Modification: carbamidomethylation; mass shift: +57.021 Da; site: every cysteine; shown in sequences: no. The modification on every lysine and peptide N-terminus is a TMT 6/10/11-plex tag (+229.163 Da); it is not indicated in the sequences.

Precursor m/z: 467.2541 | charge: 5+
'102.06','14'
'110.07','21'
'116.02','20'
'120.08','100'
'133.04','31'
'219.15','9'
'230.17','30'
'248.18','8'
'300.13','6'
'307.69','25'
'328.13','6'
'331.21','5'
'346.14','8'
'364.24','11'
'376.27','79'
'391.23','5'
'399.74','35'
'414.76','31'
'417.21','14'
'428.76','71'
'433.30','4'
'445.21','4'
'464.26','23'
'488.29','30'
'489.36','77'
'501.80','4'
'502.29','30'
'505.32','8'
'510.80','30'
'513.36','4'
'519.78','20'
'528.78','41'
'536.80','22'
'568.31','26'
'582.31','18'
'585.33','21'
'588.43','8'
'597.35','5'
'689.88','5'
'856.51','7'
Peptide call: IRDLEFCLEEHREK, probability 0.99
Modifications: only the fixed ones
Molecular formula: C96[13C]8H168N26[15N]2O30S
Mass error: -3.0 ppm
From protein: Liprin-beta-1 (Ppfibp1, Q8C8U0)
Residues: 134-147
Stretches of unproven order: I1-D3
Peak identities:
| m/z | ion |
|---|---|
| 376.27 | y1 |
| 505.32 | y2 |
| 331.21 | y3^2+ |
| 399.74 | y4^2+ |
| 464.26 | y5^2+ |
| 528.78 | y6^2+ |
| 585.33 | y7^2+ |
| 307.69 | b3^2+ |
| 364.24 | b4^2+ |
| 856.51 | b5 |
| 428.76 | b5^2+ |
| 502.29 | b6^2+ |
| 582.31 | b7^2+ |
| 488.29 | y2-17 |
| 391.23 | y4-17^2+ |
| 519.78 | y6-18^2+ |
| 597.35 | b3-17 |
| 102.06 | imm E |
| 110.07 | imm H |
| 120.08 | imm F |
| 133.04 | imm C(cam) |
| 230.17 | intact tag |

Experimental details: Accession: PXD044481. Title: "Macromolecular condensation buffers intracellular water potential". In terms of species, the sample is from Mus musculus. The sample was digested using trypsin. Mass spectrometer: Q Exactive. Fragmentation method: HCD.